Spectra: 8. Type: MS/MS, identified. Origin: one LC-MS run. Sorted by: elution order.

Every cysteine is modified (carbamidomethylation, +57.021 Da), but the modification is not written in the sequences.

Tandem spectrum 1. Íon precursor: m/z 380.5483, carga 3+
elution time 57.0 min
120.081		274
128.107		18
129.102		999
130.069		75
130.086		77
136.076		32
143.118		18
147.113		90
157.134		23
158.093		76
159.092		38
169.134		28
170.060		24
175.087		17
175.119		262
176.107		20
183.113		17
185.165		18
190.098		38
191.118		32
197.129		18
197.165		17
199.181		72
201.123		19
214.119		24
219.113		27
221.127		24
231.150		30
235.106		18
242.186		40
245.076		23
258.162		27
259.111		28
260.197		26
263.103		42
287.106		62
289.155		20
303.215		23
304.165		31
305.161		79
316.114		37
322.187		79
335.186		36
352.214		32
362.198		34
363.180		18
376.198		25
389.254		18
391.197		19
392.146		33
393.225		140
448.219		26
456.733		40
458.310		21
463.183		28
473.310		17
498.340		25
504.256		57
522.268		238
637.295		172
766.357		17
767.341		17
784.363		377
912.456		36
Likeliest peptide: IIKFDEAFR with an M+1 precursor (confident)
Peaks accounted for:
120.081		274 <F immonium>
128.107		18 <unknown>
129.102		999 <unknown>
130.069		75 <unknown>
130.086		77 <unknown>
136.076		32 <unknown>
143.118		18 <unknown>
147.113		90 <unknown>
157.134		23 <unknown>
158.093		76 <y1-NH3>
159.092		38 <unknown>
169.134		28 <b3-H2O 2+>
170.060		24 <unknown>
175.087		17 <unknown>
175.119		262 <y1>
176.107		20 <unknown>
183.113		17 <unknown>
185.165		18 <unknown>
190.098		38 <unknown>
191.118		32 <int AF-CO>
197.129		18 <unknown>
197.165		17 <unknown>
199.181		72 <a2>
201.123		19 <unknown>
214.119		24 <unknown>
219.113		27 <int AF>
221.127		24 <unknown>
231.150		30 <unknown>
235.106		18 <int FD-CO>
242.186		40 <int IK>
245.076		23 <int DE>
258.162		27 <unknown>
259.111		28 <unknown>
260.197		26 <unknown>
263.103		42 <int FD>
287.106		62 <unknown>
289.155		20 <unknown>
303.215		23 <unknown>
304.165		31 <unknown>
305.161		79 <y2-NH3>
316.114		37 <int DEA>
322.187		79 <y2>
335.186		36 <unknown>
352.214		32 <unknown>
362.198		34 <unknown>
363.180		18 <unknown>
376.198		25 <y3-NH3>
389.254		18 <int IKF>
391.197		19 <int KFD>
392.146		33 <int FDE>
393.225		140 <y3>
448.219		26 <y7-NH3 2+>
456.733		40 <y7 2+>
458.310		21 <unknown>
463.183		28 <int FDEA>
473.310		17 <unknown>
498.340		25 <unknown>
504.256		57 <y4-H2O>
522.268		238 <y4>
637.295		172 <y5>
766.357		17 <y6-H2O>
767.341		17 <y6-NH3>
784.363		377 <y6>
912.456		36 <y7>

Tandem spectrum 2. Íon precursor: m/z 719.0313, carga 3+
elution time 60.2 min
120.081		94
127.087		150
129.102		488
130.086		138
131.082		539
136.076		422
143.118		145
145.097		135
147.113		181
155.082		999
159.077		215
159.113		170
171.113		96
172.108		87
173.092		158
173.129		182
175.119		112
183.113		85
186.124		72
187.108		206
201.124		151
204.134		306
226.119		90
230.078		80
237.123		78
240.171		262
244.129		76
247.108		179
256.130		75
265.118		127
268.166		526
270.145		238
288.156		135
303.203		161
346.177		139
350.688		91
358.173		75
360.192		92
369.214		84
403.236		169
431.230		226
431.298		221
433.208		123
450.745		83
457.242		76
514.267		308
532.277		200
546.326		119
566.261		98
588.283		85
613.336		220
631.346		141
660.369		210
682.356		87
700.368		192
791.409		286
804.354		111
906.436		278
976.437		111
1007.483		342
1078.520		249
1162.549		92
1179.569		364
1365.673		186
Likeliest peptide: SAPGIYTVSVTATDMNDKVGK with an M+1 precursor (confident)
Peaks accounted for:
120.081		94 <unknown>
127.087		150 <unknown>
129.102		488 <y1-H2O>
130.086		138 <y1-NH3>
131.082		539 <a2>
136.076		422 <Y immonium>
143.118		145 <unknown>
145.097		135 <unknown>
147.113		181 <y1>
155.082		999 <unknown>
159.077		215 <b2>
159.113		170 <unknown>
171.113		96 <unknown>
172.108		87 <unknown>
173.092		158 <unknown>
173.129		182 <unknown>
175.119		112 <unknown>
183.113		85 <unknown>
186.124		72 <y2-H2O>
187.108		206 <y2-NH3>
201.124		151 <unknown>
204.134		306 <y2>
226.119		90 <int APG>
230.078		80 <unknown>
237.123		78 <unknown>
240.171		262 <unknown>
244.129		76 <unknown>
247.108		179 <unknown>
256.130		75 <b3>
265.118		127 <unknown>
268.166		526 <int PGI>
270.145		238 <int TVS-H2O>
288.156		135 <int TVS>
303.203		161 <y3>
346.177		139 <unknown>
350.688		91 <unknown>
358.173		75 <int NDK>
360.192		92 <unknown>
369.214		84 <unknown>
403.236		169 <unknown>
431.230		226 <int PGIY>
431.298		221 <y4>
433.208		123 <unknown>
450.745		83 <unknown>
457.242		76 <int NDKV>
514.267		308 <unknown>
532.277		200 <int PGIYT>
546.326		119 <y5>
566.261		98 <unknown>
588.283		85 <unknown>
613.336		220 <unknown>
631.346		141 <int PGIYTV>
660.369		210 <y6>
682.356		87 <unknown>
700.368		192 <unknown>
791.409		286 <y7>
804.354		111 <unknown>
906.436		278 <y8>
976.437		111 <unknown>
1007.483		342 <y9>
1078.520		249 <y10>
1162.549		92 <y11-NH3>
1179.569		364 <y11>
1365.673		186 <y13>

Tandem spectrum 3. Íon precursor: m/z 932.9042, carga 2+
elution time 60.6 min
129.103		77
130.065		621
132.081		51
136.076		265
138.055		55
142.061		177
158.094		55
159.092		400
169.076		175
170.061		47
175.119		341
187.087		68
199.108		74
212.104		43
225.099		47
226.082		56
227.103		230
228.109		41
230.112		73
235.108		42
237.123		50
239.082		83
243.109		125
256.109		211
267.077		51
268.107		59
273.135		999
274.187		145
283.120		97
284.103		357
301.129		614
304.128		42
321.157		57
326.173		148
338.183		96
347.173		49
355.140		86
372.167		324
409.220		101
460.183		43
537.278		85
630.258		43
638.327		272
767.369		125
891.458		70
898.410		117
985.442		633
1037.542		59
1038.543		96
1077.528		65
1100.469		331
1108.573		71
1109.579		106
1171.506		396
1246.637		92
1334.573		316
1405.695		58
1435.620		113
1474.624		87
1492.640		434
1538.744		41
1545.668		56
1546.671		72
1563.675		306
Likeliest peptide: NWAGTYADSMETQAYR with an M+1 precursor (confident)
Peaks accounted for:
129.103		77 <unknown>
130.065		621 <unknown>
132.081		51 <unknown>
136.076		265 <Y immonium>
138.055		55 <unknown>
142.061		177 <unknown>
158.094		55 <y1-NH3>
159.092		400 <W immonium>
169.076		175 <unknown>
170.061		47 <unknown>
175.119		341 <y1>
187.087		68 <unknown>
199.108		74 <unknown>
212.104		43 <int TQ-H2O>
225.099		47 <unknown>
226.082		56 <unknown>
227.103		230 <unknown>
228.109		41 <unknown>
230.112		73 <int TQ>
235.108		42 <int YA>
237.123		50 <unknown>
239.082		83 <unknown>
243.109		125 <unknown>
256.109		211 <unknown>
267.077		51 <unknown>
268.107		59 <unknown>
273.135		999 <a2>
274.187		145 <unknown>
283.120		97 <b2-H2O>
284.103		357 <b2-NH3>
301.129		614 <b2>
304.128		42 <unknown>
321.157		57 <y2-NH3>
326.173		148 <unknown>
338.183		96 <y2>
347.173		49 <unknown>
355.140		86 <b3-NH3>
372.167		324 <b3>
409.220		101 <y3>
460.183		43 <unknown>
537.278		85 <y4>
630.258		43 <unknown>
638.327		272 <y5>
767.369		125 <y6>
891.458		70 <unknown>
898.410		117 <y7>
985.442		633 <y8>
1037.542		59 <unknown>
1038.543		96 <unknown>
1077.528		65 <unknown>
1100.469		331 <y9>
1108.573		71 <unknown>
1109.579		106 <unknown>
1171.506		396 <y10>
1246.637		92 <unknown>
1334.573		316 <y11>
1405.695		58 <unknown>
1435.620		113 <y12>
1474.624		87 <y13-H2O>
1492.640		434 <y13>
1538.744		41 <unknown>
1545.668		56 <y14-H2O>
1546.671		72 <y14-H2O isotope>
1563.675		306 <y14>

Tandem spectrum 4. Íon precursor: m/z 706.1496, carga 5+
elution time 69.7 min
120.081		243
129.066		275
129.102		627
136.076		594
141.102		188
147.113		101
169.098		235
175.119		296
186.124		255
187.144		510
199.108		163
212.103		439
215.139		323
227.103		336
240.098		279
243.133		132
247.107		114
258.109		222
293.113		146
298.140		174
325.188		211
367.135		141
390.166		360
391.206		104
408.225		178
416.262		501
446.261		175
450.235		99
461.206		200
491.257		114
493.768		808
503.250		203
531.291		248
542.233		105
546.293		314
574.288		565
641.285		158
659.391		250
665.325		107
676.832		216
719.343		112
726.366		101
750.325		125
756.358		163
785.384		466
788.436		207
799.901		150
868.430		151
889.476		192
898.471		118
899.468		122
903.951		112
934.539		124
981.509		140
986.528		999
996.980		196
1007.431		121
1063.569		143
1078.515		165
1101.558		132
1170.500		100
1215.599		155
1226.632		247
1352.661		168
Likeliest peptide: APEYLPNLTIEQYGEAHFVHNDPTEKDIQR with an M+2 precursor (confident)
Peaks accounted for:
120.081		243 <F immonium>
129.066		275 <unknown>
129.102		627 <unknown>
136.076		594 <Y immonium>
141.102		188 <a2>
147.113		101 <unknown>
169.098		235 <b2>
175.119		296 <y1>
186.124		255 <unknown>
187.144		510 <int LT-CO>
199.108		163 <int PT>
212.103		439 <int PN>
215.139		323 <int LT>
227.103		336 <int PE>
240.098		279 <int EQ-H2O>
243.133		132 <int IE>
247.107		114 <unknown>
258.109		222 <int EQ>
293.113		146 <int EY>
298.140		174 <b3>
325.188		211 <int LPN>
367.135		141 <int HND>
390.166		360 <int PEY>
391.206		104 <unknown>
408.225		178 <unknown>
416.262		501 <y3>
446.261		175 <unknown>
450.235		99 <unknown>
461.206		200 <b4>
491.257		114 <unknown>
493.768		808 <y8 2+>
503.250		203 <int PEYL>
531.291		248 <y4>
542.233		105 <unknown>
546.293		314 <a5>
574.288		565 <b5>
641.285		158 <unknown>
659.391		250 <y5>
665.325		107 <unknown>
676.832		216 <y11 2+>
719.343		112 <y18 3+>
726.366		101 <y12 2+>
750.325		125 <unknown>
756.358		163 <unknown>
785.384		466 <b7>
788.436		207 <unknown>
799.901		150 <y13 2+>
868.430		151 <y14 2+>
889.476		192 <y7>
898.471		118 <b8>
899.468		122 <b8 isotope>
903.951		112 <y15 2+>
934.539		124 <unknown>
981.509		140 <b9-H2O>
986.528		999 <y8>
996.980		196 <y17 2+>
1007.431		121 <unknown>
1063.569		143 <unknown>
1078.515		165 <y18 2+>
1101.558		132 <y9>
1170.500		100 <unknown>
1215.599		155 <y10>
1226.632		247 <unknown>
1352.661		168 <y11>

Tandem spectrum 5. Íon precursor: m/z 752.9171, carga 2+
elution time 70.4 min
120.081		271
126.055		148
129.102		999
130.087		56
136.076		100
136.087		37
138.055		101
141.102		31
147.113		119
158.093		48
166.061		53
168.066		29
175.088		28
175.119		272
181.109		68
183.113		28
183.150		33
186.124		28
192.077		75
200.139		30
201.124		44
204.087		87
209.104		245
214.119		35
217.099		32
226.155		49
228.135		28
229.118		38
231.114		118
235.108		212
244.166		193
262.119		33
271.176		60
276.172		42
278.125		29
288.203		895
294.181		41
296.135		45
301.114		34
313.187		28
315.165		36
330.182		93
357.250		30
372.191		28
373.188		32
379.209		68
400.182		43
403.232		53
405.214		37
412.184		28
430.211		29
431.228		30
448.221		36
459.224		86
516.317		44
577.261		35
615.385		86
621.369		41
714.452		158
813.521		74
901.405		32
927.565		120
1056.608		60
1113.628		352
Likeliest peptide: DFKGENVVVLDLR with an M+1 precursor (confident)
Peaks accounted for:
120.081		271 <F immonium>
126.055		148 <unknown>
129.102		999 <unknown>
130.087		56 <unknown>
136.076		100 <unknown>
136.087		37 <unknown>
138.055		101 <unknown>
141.102		31 <unknown>
147.113		119 <unknown>
158.093		48 <y1-NH3>
166.061		53 <unknown>
168.066		29 <unknown>
175.088		28 <unknown>
175.119		272 <y1>
181.109		68 <unknown>
183.113		28 <unknown>
183.150		33 <unknown>
186.124		28 <int KG>
192.077		75 <unknown>
200.139		30 <unknown>
201.124		44 <int LD-CO>
204.087		87 <unknown>
209.104		245 <unknown>
214.119		35 <int NV>
217.099		32 <unknown>
226.155		49 <unknown>
228.135		28 <unknown>
229.118		38 <int LD>
231.114		118 <unknown>
235.108		212 <a2>
244.166		193 <unknown>
262.119		33 <unknown>
271.176		60 <y2-NH3>
276.172		42 <int FK>
278.125		29 <unknown>
288.203		895 <y2>
294.181		41 <unknown>
296.135		45 <unknown>
301.114		34 <int GEN>
313.187		28 <int NVV>
315.165		36 <int KGE>
330.182		93 <unknown>
357.250		30 <unknown>
372.191		28 <unknown>
373.188		32 <b3-H2O>
379.209		68 <unknown>
400.182		43 <int GENV>
403.232		53 <y3>
405.214		37 <unknown>
412.184		28 <unknown>
430.211		29 <b4-H2O>
431.228		30 <unknown>
448.221		36 <b4>
459.224		86 <unknown>
516.317		44 <y4>
577.261		35 <b5>
615.385		86 <y5>
621.369		41 <y11 2+>
714.452		158 <y6>
813.521		74 <y7>
901.405		32 <unknown>
927.565		120 <y8>
1056.608		60 <y9>
1113.628		352 <y10>

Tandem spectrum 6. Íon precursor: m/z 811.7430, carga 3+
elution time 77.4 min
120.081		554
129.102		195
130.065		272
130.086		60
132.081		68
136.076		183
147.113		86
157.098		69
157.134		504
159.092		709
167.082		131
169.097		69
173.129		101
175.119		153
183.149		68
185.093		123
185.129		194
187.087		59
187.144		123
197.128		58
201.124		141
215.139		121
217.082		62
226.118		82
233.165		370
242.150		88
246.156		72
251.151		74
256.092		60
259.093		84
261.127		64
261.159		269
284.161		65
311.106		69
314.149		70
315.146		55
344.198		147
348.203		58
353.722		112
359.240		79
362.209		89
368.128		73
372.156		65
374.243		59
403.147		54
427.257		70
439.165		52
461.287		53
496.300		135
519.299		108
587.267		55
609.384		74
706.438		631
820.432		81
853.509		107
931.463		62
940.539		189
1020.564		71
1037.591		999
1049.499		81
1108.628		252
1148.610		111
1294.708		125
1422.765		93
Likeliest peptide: ALGSEEIM(ox)YGAWAPSFPLHLAR with an M+1 precursor (confident)
Peaks accounted for:
120.081		554 <F immonium>
129.102		195 <unknown>
130.065		272 <unknown>
130.086		60 <unknown>
132.081		68 <unknown>
136.076		183 <Y immonium>
147.113		86 <unknown>
157.098		69 <int PS-CO>
157.134		504 <a2>
159.092		709 <W immonium>
167.082		131 <int PS-H2O>
169.097		69 <int AP>
173.129		101 <unknown>
175.119		153 <y1>
183.149		68 <unknown>
185.093		123 <int PS>
185.129		194 <b2>
187.087		59 <unknown>
187.144		123 <unknown>
197.128		58 <unknown>
201.124		141 <unknown>
215.139		121 <unknown>
217.082		62 <int SE>
226.118		82 <unknown>
233.165		370 <unknown>
242.150		88 <b3>
246.156		72 <y2>
251.151		74 <int LH>
256.092		60 <unknown>
259.093		84 <int EE>
261.127		64 <int IM(ox)>
261.159		269 <unknown>
284.161		65 <unknown>
311.106		69 <int M(ox)Y>
314.149		70 <unknown>
315.146		55 <int GAW>
344.198		147 <unknown>
348.203		58 <int PLH>
353.722		112 <y6 2+>
359.240		79 <y3>
362.209		89 <unknown>
368.128		73 <int M(ox)YG>
372.156		65 <unknown>
374.243		59 <unknown>
403.147		54 <int GSEE>
427.257		70 <y7 2+>
439.165		52 <int M(ox)YGA>
461.287		53 <int PLHL>
496.300		135 <y4>
519.299		108 <y9 2+>
587.267		55 <b6>
609.384		74 <y5>
706.438		631 <y6>
820.432		81 <unknown>
853.509		107 <y7>
931.463		62 <unknown>
940.539		189 <y8>
1020.564		71 <y9-NH3>
1037.591		999 <y9>
1049.499		81 <unknown>
1108.628		252 <y10>
1148.610		111 <unknown>
1294.708		125 <y11>
1422.765		93 <y13>

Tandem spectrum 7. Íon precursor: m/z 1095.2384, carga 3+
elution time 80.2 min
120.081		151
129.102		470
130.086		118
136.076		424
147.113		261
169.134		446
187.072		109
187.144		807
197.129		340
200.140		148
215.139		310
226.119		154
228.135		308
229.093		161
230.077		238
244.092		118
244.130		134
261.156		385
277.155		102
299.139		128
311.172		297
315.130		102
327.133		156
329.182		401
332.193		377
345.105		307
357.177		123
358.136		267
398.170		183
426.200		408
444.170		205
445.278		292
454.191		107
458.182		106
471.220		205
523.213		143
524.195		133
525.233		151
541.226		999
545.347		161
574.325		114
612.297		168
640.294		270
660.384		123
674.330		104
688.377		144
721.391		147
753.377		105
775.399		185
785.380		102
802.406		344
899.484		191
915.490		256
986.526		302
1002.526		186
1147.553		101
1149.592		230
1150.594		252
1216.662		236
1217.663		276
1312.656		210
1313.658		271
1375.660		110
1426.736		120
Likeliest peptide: TINLDDKVFGLPVNDDVIYYAINNELANK with an M+3 precursor (fairly confident)
Peaks accounted for:
120.081		151 <F immonium>
129.102		470 <y1-H2O>
130.086		118 <y1-NH3>
136.076		424 <Y immonium>
147.113		261 <y1>
169.134		446 <unknown>
187.072		109 <unknown>
187.144		807 <a2>
197.129		340 <b2-H2O>
200.140		148 <int IN-CO>
215.139		310 <b2>
226.119		154 <unknown>
228.135		308 <int IN>
229.093		161 <int NN>
230.077		238 <int ND>
244.092		118 <int NE>
244.130		134 <y2-NH3>
261.156		385 <y2>
277.155		102 <int IY>
299.139		128 <int YY-CO>
311.172		297 <b3-H2O>
315.130		102 <unknown>
327.133		156 <int YY>
329.182		401 <b3>
332.193		377 <y3>
345.105		307 <int NDD>
357.177		123 <int NEL>
358.136		267 <int NNE>
398.170		183 <int YYA>
426.200		408 <int PVND>
444.170		205 <int VNDD>
445.278		292 <y4>
454.191		107 <unknown>
458.182		106 <unknown>
471.220		205 <int INNE>
523.213		143 <unknown>
524.195		133 <unknown>
525.233		151 <unknown>
541.226		999 <int PVNDD>
545.347		161 <unknown>
574.325		114 <y5>
612.297		168 <unknown>
640.294		270 <int PVNDDV>
660.384		123 <unknown>
674.330		104 <unknown>
688.377		144 <unknown>
721.391		147 <unknown>
753.377		105 <unknown>
775.399		185 <unknown>
785.380		102 <y7-NH3>
802.406		344 <y7>
899.484		191 <b8>
915.490		256 <y8>
986.526		302 <y9>
1002.526		186 <unknown>
1147.553		101 <unknown>
1149.592		230 <y10>
1150.594		252 <y10 isotope>
1216.662		236 <b11>
1217.663		276 <b11 isotope>
1312.656		210 <y11>
1313.658		271 <y11 isotope>
1375.660		110 <unknown>
1426.736		120 <unknown>

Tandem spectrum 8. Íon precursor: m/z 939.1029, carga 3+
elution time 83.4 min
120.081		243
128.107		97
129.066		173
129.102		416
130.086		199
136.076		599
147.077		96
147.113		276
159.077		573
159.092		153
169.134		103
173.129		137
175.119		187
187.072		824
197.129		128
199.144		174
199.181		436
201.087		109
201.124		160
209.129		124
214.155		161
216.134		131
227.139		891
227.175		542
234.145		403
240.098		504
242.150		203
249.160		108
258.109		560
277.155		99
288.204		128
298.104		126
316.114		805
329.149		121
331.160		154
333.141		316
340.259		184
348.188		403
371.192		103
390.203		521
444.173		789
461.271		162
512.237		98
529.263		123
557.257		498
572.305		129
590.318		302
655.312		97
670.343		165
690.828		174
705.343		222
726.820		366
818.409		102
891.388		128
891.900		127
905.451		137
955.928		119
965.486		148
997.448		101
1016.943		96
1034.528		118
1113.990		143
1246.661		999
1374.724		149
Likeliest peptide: DAEQIIILMGSGADTVEETVDELNSK plus a calcium ion in place of two protons (+37.947 Da), site not determined (fairly confident)
Peaks accounted for:
120.081		243 <unknown>
128.107		97 <unknown>
129.066		173 <unknown>
129.102		416 <y1-H2O>
130.086		199 <y1-NH3>
136.076		599 <unknown>
147.077		96 <unknown>
147.113		276 <y1>
159.077		573 <a2>
159.092		153 <unknown>
169.134		103 <unknown>
173.129		137 <unknown>
175.119		187 <unknown>
187.072		824 <b2>
197.129		128 <unknown>
199.144		174 <unknown>
199.181		436 <unknown>
201.087		109 <unknown>
201.124		160 <unknown>
209.129		124 <unknown>
214.155		161 <unknown>
216.134		131 <y2-H2O>
227.139		891 <unknown>
227.175		542 <unknown>
234.145		403 <y2>
240.098		504 <unknown>
242.150		203 <unknown>
249.160		108 <unknown>
258.109		560 <unknown>
277.155		99 <unknown>
288.204		128 <unknown>
298.104		126 <b3-H2O>
316.114		805 <b3>
329.149		121 <int AEQ>
331.160		154 <y3-NH3>
333.141		316 <unknown>
340.259		184 <int III>
348.188		403 <y3>
371.192		103 <int EQI>
390.203		521 <unknown>
444.173		789 <b4>
461.271		162 <y4>
512.237		98 <unknown>
529.263		123 <a5>
557.257		498 <b5>
572.305		129 <y5-H2O>
590.318		302 <y5>
655.312		97 <unknown>
670.343		165 <b6>
690.828		174 <unknown>
705.343		222 <y6>
726.820		366 <unknown>
818.409		102 <unknown>
891.388		128 <unknown>
891.900		127 <unknown>
905.451		137 <y8>
955.928		119 <unknown>
965.486		148 <unknown>
997.448		101 <unknown>
1016.943		96 <y19 2+>
1034.528		118 <unknown>
1113.990		143 <unknown>
1246.661		999 <unknown>
1374.724		149 <unknown>

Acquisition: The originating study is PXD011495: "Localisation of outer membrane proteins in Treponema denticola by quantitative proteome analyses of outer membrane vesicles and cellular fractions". Material from Treponema denticola ATCC 35405 was analysed. Experimental condition: strain: ATCC 35405. The digesting enzyme was trypsin. Spectra from Q Exactive, fragmentation method HCD.